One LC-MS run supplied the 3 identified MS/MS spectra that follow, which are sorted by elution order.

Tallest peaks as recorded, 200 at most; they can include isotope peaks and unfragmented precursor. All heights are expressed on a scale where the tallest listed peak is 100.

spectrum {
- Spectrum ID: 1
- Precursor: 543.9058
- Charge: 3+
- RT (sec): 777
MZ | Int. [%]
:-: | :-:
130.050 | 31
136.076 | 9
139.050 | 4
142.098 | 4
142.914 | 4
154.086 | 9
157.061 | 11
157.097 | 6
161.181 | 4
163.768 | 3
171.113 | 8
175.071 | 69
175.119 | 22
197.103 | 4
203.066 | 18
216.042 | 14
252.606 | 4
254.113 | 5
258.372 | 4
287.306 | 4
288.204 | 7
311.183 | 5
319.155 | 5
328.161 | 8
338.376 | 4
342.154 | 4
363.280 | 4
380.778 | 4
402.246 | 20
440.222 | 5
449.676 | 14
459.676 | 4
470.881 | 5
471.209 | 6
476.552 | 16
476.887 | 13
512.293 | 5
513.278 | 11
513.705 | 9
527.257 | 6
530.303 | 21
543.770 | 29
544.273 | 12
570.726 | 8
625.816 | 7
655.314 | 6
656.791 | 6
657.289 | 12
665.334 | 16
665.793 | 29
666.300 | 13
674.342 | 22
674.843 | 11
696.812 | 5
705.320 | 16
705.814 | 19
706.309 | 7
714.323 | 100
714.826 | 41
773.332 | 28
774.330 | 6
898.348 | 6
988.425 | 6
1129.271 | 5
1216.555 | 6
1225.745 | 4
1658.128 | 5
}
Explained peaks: 136.076 imm(Y) | 175.071 a2 | 175.119 y1 | 203.066 b2 | 216.042 imm(Y(ph)) | 288.204 y2 | 311.183 int. PGR | 402.246 y3 | 440.222 int. PGRE | 476.552 y11+++ | 476.887 y11+++ iso1 | 512.293 y4-H2O | 513.278 y4-NH3 | 527.257 int. PGRES | 530.303 y4 | 655.314 int. PGRESQ | 656.791 y10-H2O++ | 657.289 y10-NH3++ | 665.793 y10++ | 666.300 y10++ iso1 | 705.320 y11-H2O++ | 705.814 y11-NH3++ | 706.309 y11-NH3++ iso1 | 714.323 y11++ | 714.826 y11++ iso1 | 773.332 y5 | 774.330 y5 iso1 | 988.425 y7
Best match: DSPGRESQY[+79.9663]QNLR (highly likely, 85%) or DSPGRES[+79.9663]QYQNLR (less likely, 15%)
Too few site-determining ions to place the modification firmly.
Error: +0.7 ppm
Bond coverage: 8 of 12

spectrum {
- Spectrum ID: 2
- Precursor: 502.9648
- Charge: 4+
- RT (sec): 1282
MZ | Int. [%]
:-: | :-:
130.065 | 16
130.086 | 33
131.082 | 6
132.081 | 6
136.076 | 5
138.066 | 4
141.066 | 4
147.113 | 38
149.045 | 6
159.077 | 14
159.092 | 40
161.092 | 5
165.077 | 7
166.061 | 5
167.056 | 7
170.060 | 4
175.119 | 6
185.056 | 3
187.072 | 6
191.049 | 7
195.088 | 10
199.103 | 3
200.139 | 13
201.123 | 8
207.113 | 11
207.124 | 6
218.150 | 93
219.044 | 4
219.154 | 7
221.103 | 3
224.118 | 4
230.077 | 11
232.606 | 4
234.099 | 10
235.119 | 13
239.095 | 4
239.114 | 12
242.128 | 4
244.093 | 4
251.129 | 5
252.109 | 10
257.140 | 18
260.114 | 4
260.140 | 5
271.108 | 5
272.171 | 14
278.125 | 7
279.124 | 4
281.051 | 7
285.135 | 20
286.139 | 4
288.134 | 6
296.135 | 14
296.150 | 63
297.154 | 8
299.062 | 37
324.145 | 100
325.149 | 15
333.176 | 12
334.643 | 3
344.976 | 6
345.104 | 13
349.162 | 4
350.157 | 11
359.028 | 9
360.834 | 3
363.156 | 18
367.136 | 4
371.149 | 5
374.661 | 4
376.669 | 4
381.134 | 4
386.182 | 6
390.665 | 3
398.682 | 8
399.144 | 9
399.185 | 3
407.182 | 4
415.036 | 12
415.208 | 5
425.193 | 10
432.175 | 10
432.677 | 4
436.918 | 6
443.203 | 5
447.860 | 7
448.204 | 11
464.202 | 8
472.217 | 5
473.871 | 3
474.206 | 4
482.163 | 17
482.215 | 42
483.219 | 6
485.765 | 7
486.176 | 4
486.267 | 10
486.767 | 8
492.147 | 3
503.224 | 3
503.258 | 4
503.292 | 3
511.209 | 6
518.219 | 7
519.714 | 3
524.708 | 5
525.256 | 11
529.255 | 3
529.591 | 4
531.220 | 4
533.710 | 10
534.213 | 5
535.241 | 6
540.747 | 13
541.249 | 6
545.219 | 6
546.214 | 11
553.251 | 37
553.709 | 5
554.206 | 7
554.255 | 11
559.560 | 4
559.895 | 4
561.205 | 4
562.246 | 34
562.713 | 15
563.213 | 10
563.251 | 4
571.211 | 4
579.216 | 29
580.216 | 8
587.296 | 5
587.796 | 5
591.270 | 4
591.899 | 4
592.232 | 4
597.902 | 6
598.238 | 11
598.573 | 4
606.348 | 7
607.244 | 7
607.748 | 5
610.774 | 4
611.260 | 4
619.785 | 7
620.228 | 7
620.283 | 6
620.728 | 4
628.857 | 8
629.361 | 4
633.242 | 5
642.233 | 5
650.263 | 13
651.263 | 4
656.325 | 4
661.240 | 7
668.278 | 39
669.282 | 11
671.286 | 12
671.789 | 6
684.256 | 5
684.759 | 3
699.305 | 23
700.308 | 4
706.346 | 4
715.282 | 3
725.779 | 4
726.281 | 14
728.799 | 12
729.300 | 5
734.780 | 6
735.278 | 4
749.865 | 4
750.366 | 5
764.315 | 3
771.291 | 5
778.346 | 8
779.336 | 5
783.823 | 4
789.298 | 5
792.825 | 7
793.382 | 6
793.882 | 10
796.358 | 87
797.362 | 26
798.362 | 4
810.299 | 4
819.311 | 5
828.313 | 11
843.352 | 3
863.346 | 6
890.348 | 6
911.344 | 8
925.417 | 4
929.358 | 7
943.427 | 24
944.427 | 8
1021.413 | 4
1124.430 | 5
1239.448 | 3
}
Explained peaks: 130.086 y1-NH3 | 131.082 int. TG-CO | 141.066 int. TG-H2O | 147.113 y1 | 159.077 int. TG | 159.092 imm(W) | 187.072 int. AD | 191.049 int. DC-CO | 200.139 y2-H2O | 201.123 y2-NH3 | 207.124 int. PH-CO | 218.150 y2 | 219.044 int. DC | 219.154 y2 iso1 | 221.103 int. TH-H2O | 230.077 int. ND | 232.606 b4-H2O++ | 235.119 int. PH | 239.114 int. TH | 244.093 int. GAD | 252.109 int. HN | 257.140 int. HF-CO | 260.140 int. WT-CO | 278.125 int. GTH-H2O | 285.135 int. HF | 286.139 int. HF iso1 | 288.134 int. WT | 296.135 int. GTH | 296.150 a2 | 297.154 a2 iso1 | 324.145 b2 | 325.149 b2 iso1 | 333.176 y3 | 334.643 b6++ | 345.104 int. NDD | 349.162 int. PHN | 350.157 y6++ | 360.834 y9+++ | 367.136 int. HND | 386.182 int. THF | 398.682 y7++ | 399.144 int. CGTH | 399.185 y7++ iso1 | 407.182 b3-H2O | 425.193 b3 | 443.203 int. GTHF | 447.860 y12+++ | 448.204 y4 | 464.202 b4-H2O | 472.217 y8++ | 482.163 int. HNDD | 482.215 b4 | 483.219 b4 iso1 | 524.708 b10-H2O++ | 525.256 a5 | 533.710 b10++ | 534.213 b10++ iso1 | 535.241 b5-H2O | 540.747 y9++ | 541.249 y9++ iso1 | 545.219 y5-NH3 | 553.251 b5 | 554.255 b5 iso1 | 559.560 b15+++ | 559.895 b15+++ iso1 | 562.246 y5 | 563.251 y5 iso1 | 579.216 int. PHNDD | 580.216 int. PHNDD iso1 | 591.270 y10++ | 597.902 b16+++ | 598.238 b11-H2O++ | 607.244 b11++ | 607.748 b11++ iso1 | 610.774 y11-H2O++ | 619.785 y11++ | 620.283 y11++ iso1 | 650.263 b6-H2O | 651.263 b6-H2O iso1 | 668.278 b6 | 669.282 b6 iso1 | 671.286 y12++ | 671.789 y12++ iso1 | 699.305 y6 | 700.308 y6 iso1 | 728.799 y13++ | 729.300 y13++ iso1 | 764.315 y14++ | 771.291 b7 | 778.346 y7-H2O | 779.336 y7-NH3 | 783.823 y15-H2O++ | 792.825 y15++ | 796.358 y7 | 797.362 y7 iso1 | 798.362 y7 iso2 | 810.299 b8-H2O | 828.313 b8 | 843.352 y16++ | 911.344 b9-H2O | 925.417 y8-H2O | 929.358 b9 | 943.427 y8 | 944.427 y8 iso1
Best match: HWTGADCGTHFPHNDDAK (almost certain, 99%)
Error: +0.9 ppm
Bond coverage: 16 of 17

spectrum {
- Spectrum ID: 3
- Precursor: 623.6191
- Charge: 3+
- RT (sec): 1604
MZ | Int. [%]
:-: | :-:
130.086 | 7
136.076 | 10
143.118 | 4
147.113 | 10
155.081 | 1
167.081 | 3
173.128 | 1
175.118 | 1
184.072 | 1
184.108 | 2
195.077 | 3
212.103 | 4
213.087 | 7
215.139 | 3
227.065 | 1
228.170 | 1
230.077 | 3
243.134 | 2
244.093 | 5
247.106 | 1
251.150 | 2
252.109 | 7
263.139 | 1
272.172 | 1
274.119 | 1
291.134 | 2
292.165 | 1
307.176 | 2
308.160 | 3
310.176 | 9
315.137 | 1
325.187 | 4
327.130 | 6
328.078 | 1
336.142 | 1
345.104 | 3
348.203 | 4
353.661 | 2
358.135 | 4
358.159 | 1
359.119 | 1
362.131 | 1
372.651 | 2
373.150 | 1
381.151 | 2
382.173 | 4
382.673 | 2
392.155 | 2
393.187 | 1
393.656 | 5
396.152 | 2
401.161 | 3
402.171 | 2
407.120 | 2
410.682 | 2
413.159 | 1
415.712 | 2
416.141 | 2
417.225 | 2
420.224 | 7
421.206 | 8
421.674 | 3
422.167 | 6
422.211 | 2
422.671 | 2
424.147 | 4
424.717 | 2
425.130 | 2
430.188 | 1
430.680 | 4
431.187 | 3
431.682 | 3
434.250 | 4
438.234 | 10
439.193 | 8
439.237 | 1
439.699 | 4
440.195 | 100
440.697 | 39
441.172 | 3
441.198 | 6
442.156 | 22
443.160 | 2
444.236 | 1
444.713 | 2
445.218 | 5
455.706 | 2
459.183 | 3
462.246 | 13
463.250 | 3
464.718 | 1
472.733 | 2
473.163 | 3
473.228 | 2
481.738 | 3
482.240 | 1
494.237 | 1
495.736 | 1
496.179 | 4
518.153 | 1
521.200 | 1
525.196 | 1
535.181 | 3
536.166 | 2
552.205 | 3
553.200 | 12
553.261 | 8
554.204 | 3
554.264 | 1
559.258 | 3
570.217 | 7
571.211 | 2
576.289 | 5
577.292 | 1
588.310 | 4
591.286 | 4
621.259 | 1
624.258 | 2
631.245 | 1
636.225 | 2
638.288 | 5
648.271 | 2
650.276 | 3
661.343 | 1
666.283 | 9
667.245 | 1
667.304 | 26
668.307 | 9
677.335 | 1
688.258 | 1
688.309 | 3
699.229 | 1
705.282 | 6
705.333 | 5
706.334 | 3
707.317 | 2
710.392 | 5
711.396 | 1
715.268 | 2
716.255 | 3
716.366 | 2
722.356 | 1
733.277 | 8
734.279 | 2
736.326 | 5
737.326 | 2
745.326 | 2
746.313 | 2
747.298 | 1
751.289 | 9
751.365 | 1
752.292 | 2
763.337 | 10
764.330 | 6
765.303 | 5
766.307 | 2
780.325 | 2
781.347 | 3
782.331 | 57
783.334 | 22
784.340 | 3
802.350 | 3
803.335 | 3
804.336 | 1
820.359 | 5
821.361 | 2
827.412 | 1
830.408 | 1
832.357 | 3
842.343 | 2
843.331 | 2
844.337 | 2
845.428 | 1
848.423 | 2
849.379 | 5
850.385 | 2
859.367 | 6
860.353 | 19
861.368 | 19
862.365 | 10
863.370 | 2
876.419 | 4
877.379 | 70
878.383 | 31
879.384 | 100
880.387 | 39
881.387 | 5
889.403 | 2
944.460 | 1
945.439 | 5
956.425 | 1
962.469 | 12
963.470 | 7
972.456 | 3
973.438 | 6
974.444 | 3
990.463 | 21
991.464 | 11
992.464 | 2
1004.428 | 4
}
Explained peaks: 130.086 y1-NH3 | 136.076 imm(Y) | 147.113 y1 | 184.108 a2 | 195.077 b2-NH3 | 212.103 b2 | 213.087 int. PN[+0.9840] | 230.077 int. N[+0.9840]N | 244.093 int. NE | 251.150 int. LH | 252.109 int. HN | 292.165 y2-H2O | 307.176 b3-H2O | 308.160 b3-NH3 | 310.176 y2 | 325.187 b3 | 327.130 int. PN[+0.9840]N | 345.104 int. N[+0.9840]ND | 348.203 int. PLH | 358.135 int. NDQ | 359.119 int. NED | 381.151 int. HNE | 402.171 b7-NH3++ | 410.682 b7++ | 416.141 int. NEDG | 420.224 y3-H2O | 421.206 y3-NH3 | 422.211 y3-NH3 iso1 | 430.188 b8-H2O++ | 430.680 b8-NH3++ | 431.187 y7-H2O++ | 434.250 a4 | 438.234 y3 | 439.193 b8++ | 439.237 y3 iso1 | 440.195 y7++ | 440.697 y7++ iso1 | 441.198 y7++ iso2 | 442.156 int. PN[+0.9840]ND | 443.160 int. PN[+0.9840]ND iso1 | 444.236 b4-H2O | 445.218 b4-NH3 | 462.246 b4 | 463.250 b4 iso1 | 473.163 int. N[+0.9840]NDQ | 494.237 int. LHNE | 495.736 b9++ | 496.179 int. HNED | 521.200 int. NDQY | 553.261 y4 | 554.264 y4 iso1 | 559.258 b5-NH3 | 570.217 int. PN[+0.9840]NDQ | 576.289 b5 | 577.292 b5 iso1 | 591.286 int. PLHNE | 650.276 y5-NH3 | 667.304 y5 | 668.307 y5 iso1 | 677.335 a6 | 688.309 b6-NH3 | 705.333 b6 | 706.334 b6 iso1 | 733.277 int. PN[+0.9840]NDQY | 734.279 int. PN[+0.9840]NDQY iso1 | 765.303 y6-NH3 | 766.307 y6-NH3 iso1 | 782.331 y6 | 783.334 y6 iso1 | 784.340 y6 iso2 | 802.350 b7-H2O | 803.335 b7-NH3 | 804.336 b7-NH3 iso1 | 820.359 b7 | 821.361 b7 iso1 | 849.379 a8 | 850.385 a8 iso1 | 859.367 b8-H2O | 860.353 b8-NH3 | 861.368 y7-H2O | 862.365 y7-H2O iso1 | 863.370 y7-H2O iso2 | 877.379 b8 | 878.383 b8 iso1 | 879.384 y7 | 880.387 y7 iso1 | 881.387 y7 iso2 | 962.469 a9 | 963.470 a9 iso1 | 972.456 b9-H2O | 973.438 b9-NH3 | 974.444 b9-NH3 iso1 | 990.463 b9 | 991.464 b9 iso1 | 992.464 b9 iso2
Best match: NPLHNEDGLPN[+0.9840]NDQYK (almost certain, 98%)
Error: +1.0 ppm
Bond coverage: 14 of 15

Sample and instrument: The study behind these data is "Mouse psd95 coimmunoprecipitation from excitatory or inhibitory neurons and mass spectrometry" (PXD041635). Sample origin: Mus musculus. Experimental condition: genotype: PSD95-GFP knock-in, Cre in CaMKII excitatory neurons; neuron type: excitatory; extract: GFP nanobody pull-down of PSD95 complexes. Proteins were proteolysed with trypsin. Fragmentation was carried out by HCD, with LTQ as the instrument.